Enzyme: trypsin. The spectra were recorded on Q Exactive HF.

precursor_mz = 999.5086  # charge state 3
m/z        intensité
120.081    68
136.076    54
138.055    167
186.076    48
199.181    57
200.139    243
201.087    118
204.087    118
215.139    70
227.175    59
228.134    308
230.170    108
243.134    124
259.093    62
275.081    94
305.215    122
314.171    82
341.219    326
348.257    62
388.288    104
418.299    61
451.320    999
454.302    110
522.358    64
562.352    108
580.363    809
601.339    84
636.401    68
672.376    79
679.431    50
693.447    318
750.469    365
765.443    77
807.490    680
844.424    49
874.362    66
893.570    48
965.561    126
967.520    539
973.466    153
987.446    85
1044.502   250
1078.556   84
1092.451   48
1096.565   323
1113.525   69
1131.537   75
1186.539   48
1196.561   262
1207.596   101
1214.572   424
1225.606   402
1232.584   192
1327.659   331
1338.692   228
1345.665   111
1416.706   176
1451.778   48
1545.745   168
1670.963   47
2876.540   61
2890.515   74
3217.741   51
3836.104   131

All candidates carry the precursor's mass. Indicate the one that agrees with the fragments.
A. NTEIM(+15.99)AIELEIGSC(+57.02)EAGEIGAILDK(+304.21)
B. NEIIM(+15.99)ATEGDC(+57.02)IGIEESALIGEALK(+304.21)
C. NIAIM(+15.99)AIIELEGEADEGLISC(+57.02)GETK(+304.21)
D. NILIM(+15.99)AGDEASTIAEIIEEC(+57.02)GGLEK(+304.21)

NILIM(+15.99)AGDEASTIAEIIEEC(+57.02)GGLEK(+304.21) (D). Count the b and y ions that match: 2 for A, 1 for B, 2 for C and 23 for D.

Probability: 99%
Interpreted peaks: 451.320 y1, 580.363 y2, 693.447 y3, 750.469 y4, 807.490 y5, 967.520 y6, 1096.565 y7, 1225.606 y8, 1338.692 y9, 1451.778 y10, 228.134 b2, 341.219 b3, 454.302 b4, 601.339 b5, 672.376 b6, 844.424 b8, 973.466 b9, 1044.502 b10, 1131.537 b11, 1232.584 b12, 1345.665 b13, 1416.706 b14, 1545.745 b15, 562.352 y2-H2O, 1078.556 y7-H2O, 1207.596 y8-H2O, 1113.525 b11-H2O, 1214.572 b12-H2O, 1327.659 b13-H2O, 200.139 a2, 199.181 internal IL-CO, 201.087 internal EA, 215.139 internal TI, 227.175 internal IL, 243.134 internal EI, 259.093 internal EE, 275.081 internal C(+57.02)GG, 314.171 internal IAE, 305.215 cleaved tag